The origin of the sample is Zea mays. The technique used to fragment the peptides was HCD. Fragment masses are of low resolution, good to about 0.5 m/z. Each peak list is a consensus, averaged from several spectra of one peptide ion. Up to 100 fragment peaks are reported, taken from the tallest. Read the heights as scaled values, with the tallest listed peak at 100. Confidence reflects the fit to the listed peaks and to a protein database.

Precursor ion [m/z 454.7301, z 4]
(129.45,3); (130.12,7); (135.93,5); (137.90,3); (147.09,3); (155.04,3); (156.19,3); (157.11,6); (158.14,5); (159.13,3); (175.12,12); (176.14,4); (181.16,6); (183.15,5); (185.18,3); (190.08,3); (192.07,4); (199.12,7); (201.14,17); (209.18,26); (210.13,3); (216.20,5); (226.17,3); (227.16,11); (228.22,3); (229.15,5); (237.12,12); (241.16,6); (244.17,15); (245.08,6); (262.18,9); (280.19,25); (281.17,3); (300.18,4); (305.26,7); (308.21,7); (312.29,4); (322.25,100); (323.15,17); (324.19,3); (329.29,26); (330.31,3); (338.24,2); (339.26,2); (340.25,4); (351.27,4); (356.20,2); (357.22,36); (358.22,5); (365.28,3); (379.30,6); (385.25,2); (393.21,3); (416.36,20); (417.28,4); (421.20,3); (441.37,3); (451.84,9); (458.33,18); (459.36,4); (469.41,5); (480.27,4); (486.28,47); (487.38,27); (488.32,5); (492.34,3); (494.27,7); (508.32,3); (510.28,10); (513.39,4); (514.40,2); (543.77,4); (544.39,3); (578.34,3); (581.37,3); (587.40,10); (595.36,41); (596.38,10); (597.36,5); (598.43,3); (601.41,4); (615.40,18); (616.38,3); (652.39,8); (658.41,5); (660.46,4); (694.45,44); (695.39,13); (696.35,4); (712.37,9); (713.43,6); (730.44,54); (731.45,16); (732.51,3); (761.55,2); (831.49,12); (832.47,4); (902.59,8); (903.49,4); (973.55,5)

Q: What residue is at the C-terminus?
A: Arginine, written R.

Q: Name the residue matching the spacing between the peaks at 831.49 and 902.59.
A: The residue mass of alanine (A) is 71.04, which matches the gap of 71.10.

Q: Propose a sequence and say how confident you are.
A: RSLEEDIAAHVTGDFR
Conf.: 99%

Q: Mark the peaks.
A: 322.25 is y2, 730.44 is b6 or y13²⁺, 486.28 is b4, 694.45 is y6, 595.36 is y5, 357.22 is b3, 329.29 is a3, 416.36 is y7²⁺, 615.40 is b5, 244.17 is b2, 695.39 is y6 isotope, 831.49 is y7, 175.12 is y1, 227.16 is b2-NH3, 596.38 is y5 isotope, 587.40 is a5, 712.37 is b6-H2O, 451.84 is y8²⁺, 902.59 is y8, 305.26 is y2-NH3, 494.27 is y4, 358.22 is b3 isotope, 973.55 is y9, 216.20 is a2, 601.41 is y11²⁺, 832.47 is y7 isotope, 903.49 is y8 isotope, 340.25 is b3-NH3, 616.38 is b5 isotope, 226.17 is b2-H2O, 578.34 is y5-NH3

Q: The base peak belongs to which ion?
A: For m/z 322.25, the assignment is y2: the last 2 residues (FR), charge 1+.

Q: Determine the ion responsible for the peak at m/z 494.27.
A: m/z 494.27 is y4: the last 4 residues (GDFR), charge 1+.